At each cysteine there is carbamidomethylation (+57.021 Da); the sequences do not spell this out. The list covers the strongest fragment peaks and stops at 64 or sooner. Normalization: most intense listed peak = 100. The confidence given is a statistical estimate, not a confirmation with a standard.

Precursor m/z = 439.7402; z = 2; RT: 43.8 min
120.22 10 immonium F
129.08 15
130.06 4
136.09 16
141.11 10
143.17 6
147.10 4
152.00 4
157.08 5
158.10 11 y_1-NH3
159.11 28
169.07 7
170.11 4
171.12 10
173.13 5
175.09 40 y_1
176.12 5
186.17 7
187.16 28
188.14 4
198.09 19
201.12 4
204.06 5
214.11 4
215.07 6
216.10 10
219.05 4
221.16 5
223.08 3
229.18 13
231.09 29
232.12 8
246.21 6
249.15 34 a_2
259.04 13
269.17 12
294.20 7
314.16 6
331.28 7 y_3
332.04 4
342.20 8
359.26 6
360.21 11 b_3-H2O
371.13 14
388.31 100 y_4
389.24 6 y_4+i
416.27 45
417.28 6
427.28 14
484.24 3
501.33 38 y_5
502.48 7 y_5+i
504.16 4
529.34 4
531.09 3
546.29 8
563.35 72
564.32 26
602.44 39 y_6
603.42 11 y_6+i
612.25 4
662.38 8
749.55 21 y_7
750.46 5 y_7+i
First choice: EFTIGGVR (confidence 99%)
Elemental formula: C39H63N11O12 | Error: +0.1 ppm | Matched intensity: 38% | Organism: Mycolicibacterium smegmatis | Order not fixed by the main ion series: G6-V7

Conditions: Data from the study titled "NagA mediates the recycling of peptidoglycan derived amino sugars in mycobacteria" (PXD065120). The sample comes from Mycolicibacterium smegmatis. The sample: material: whole cells; medium: Middlebrook 7H9; time: mid-exponential phase (OD600 0.8); genotype: nagA deletion mutant. The peptides result from digestion with trypsin. Instrument used: Orbitrap Fusion. The fragment scans are low resolution (about ±0.5 m/z).